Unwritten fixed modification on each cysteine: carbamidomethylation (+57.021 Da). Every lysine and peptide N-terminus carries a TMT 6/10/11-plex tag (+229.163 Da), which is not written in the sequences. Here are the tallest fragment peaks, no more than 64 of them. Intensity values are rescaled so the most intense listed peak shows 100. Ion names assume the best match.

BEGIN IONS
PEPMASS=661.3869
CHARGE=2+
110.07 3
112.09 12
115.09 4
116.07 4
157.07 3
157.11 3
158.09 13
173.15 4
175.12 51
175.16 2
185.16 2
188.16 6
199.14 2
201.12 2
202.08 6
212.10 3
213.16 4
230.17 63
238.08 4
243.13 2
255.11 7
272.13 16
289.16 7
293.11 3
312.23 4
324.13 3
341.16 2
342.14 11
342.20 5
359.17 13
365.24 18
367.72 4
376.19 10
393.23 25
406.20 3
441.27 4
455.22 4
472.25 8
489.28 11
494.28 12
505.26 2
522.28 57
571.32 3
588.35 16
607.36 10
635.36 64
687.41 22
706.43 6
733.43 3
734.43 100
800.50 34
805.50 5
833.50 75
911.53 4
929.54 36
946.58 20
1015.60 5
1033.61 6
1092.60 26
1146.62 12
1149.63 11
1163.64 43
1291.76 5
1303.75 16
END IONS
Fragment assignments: y1 +R at 175.12, y2 +N at 289.16, y3 +S at 376.19, y4 +L at 489.28, y5 +V at 588.35, y6 +V at 687.41, y7 +I at 800.50, y8 +E at 929.54, b1 +Y at 393.23, b2 +E at 522.28, b3 +I at 635.36, b4 +V at 734.43, b5 +V at 833.50, b6 +L at 946.58, b7 +S at 1033.61, y1-H2O at 157.11, y1-NH3 at 158.09, y2-NH3 at 272.13, y3-NH3 at 359.17, y4-NH3 at 472.25, y5-NH3 at 571.32, y8-H2O at 911.53, b7-H2O at 1015.60, a1 at 365.24, a2 at 494.28, a3 at 607.36, a4 at 706.43, a5 at 805.50, int. IV-CO at 185.16, int. VV at 199.14, int. LS at 201.12, int. SN at 202.08, int. IV at 213.16, int. EI at 243.13, int. IVV at 312.23, int. EIV at 342.20, int. EIVV at 441.27, R-NH3 immonium at 112.09, whole tag at 230.17
Assignment: YEIVVLSNR (0.99)
Mods: only the fixed ones
Chemical formula: C57[13C]4H101N14[15N]O17
Calculated mass: 1320.7604 Da
Precursor error: -0.9 ppm
Intensity explained: 80%
Bonds covered: 8 of 8
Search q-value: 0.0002
Precursor neutral mass: 1320.759 Da
Stretches of unproven order: none

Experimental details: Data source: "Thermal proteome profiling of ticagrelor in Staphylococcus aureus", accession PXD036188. The analysed material came from Staphylococcus aureus. Two-dimensional thermal proteome profiling (temperature and ticagrelor concentration) was used to find proteins whose stability or abundance changes when Staphylococcus aureus lysate or live cells are exposed to the antiplatelet drug ticagrelor. This was part of a study of drug combinations in Gram-positive bacteria, where ticagrelor synergised with cationic antibiotics. The peptides result from digestion with trypsin. Data acquired on Q Exactive.